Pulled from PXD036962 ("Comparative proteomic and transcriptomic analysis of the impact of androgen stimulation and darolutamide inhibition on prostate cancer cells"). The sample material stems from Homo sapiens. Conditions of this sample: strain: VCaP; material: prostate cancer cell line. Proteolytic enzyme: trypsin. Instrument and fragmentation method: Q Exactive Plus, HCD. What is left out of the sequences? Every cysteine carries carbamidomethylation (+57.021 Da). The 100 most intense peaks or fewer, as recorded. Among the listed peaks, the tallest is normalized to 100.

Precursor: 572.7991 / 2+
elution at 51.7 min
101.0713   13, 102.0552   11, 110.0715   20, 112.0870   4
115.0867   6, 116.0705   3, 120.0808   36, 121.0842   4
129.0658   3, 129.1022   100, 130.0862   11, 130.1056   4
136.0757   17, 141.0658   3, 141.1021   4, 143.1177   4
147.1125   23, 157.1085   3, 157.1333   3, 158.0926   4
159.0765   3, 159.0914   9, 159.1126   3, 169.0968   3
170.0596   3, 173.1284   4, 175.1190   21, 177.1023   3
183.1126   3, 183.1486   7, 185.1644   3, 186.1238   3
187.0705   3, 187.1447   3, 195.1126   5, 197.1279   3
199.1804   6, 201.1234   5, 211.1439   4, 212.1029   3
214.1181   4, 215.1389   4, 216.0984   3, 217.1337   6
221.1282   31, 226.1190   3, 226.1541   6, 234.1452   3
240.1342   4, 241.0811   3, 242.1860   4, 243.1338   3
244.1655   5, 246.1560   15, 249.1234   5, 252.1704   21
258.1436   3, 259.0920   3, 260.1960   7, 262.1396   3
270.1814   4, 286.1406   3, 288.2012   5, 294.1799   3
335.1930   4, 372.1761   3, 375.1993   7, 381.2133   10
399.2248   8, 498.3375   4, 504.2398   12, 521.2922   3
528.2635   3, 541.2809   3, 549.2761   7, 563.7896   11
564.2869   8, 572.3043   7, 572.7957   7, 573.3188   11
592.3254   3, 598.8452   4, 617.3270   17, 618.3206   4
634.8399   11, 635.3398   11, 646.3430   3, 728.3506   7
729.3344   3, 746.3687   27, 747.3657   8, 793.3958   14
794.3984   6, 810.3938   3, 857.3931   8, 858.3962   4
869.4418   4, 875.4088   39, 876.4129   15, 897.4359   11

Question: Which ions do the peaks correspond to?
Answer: 175.12 is y1 +R | 246.16 is y2 +A | 375.20 is y3 +E | 504.24 is y4 +E | 617.33 is y5 +L | 746.37 is y6 +E | 875.41 is y7 +E | 270.18 is b2 +(fo)-LK | 399.22 is b3 +E | 528.26 is b4 +E | 157.11 is y1-H2O | 158.09 is y1-NH3 | 728.35 is y6-H2O | 729.33 is y6-NH3 | 857.39 is y7-H2O | 252.17 is b2-H2O | 381.21 is b3-H2O | 242.19 is a2 | 563.79 is prec-H2O++ | 572.80 is prec++ | 372.18 is internal EEL | 102.06 is immonium E | 112.09 is immonium R-NH3 | 564.29 is prec-H2O++ 13C | 747.37 is y6 13C | 858.40 is y7-H2O 13C | 876.41 is y7 13C

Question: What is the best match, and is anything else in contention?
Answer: (fo)-LKEELEEAR
Conf.: probable